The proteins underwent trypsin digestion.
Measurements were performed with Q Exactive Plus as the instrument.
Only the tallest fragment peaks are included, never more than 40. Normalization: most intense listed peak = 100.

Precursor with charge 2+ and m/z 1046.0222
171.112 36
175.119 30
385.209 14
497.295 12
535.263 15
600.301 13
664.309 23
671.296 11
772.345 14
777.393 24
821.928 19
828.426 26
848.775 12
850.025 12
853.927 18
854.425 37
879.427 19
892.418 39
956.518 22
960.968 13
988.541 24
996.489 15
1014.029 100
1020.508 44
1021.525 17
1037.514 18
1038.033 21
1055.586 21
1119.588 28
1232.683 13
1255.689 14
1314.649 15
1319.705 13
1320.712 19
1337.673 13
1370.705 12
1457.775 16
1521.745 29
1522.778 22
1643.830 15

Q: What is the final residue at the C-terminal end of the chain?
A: R, arginine.

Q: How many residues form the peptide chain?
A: It has 19 residues.

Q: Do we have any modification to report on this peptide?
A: Yes, it is modified: oxidation on M17.

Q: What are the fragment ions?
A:
m/z 175.119: y(1)
m/z 535.263: y(4)
m/z 664.309: y(5)
m/z 777.393: y(6)
m/z 892.418: y(7)
m/z 1020.508: y(8)
m/z 1119.588: y(9)
m/z 1232.683: y(10)
m/z 1319.705: y(11)
m/z 1521.745: y(13)
m/z 853.927: y(15)++
m/z 960.968: y(17)++
m/z 996.489: y(18)++
m/z 171.112: b(2)
m/z 385.209: b(4)
m/z 772.345: b(8)
m/z 1314.649: b(13)
m/z 828.426: y(7)-CH4SO
m/z 956.518: y(8)-CH4SO
m/z 1055.586: y(9)-CH4SO
m/z 821.928: y(15)-CH4SO++
m/z 1014.029: parent-CH4SO++
m/z 1037.514: parent-NH3++
m/z 1320.712: y(11) 13C

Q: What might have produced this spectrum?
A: VAVDGQSDSIVKDIENM[+15.9949]VR
How sure: 0.99